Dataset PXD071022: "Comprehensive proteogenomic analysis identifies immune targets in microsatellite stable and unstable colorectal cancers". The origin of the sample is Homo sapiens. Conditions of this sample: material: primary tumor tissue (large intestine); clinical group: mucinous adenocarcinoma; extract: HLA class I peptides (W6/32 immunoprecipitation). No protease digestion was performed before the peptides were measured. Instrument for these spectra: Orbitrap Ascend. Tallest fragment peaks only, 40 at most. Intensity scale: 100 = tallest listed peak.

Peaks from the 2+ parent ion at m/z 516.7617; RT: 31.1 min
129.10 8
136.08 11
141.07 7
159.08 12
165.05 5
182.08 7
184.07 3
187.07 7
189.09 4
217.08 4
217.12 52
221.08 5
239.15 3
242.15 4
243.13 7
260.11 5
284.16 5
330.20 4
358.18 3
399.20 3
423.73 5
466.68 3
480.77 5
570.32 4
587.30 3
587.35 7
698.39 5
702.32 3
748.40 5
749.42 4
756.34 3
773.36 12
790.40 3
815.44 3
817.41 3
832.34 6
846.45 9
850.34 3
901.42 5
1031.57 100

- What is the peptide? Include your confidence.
  GEMQKQAQL [0.99]

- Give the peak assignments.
  b7+	773.36
a2+	159.08
y7+	846.45
y5+	587.35
y2-NH3+	243.13
b2+	187.07
b8+	901.42
y7++	423.73
y6-NH3+	698.39
y2-H2O+	242.15
y5-NH3+	570.32
b6+	702.32
b7-NH3+	756.34

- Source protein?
  Ribosome biogenesis protein BMS1 homolog (BMS1, Q14692), residues 853 to 861.

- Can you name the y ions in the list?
  y5 and y7.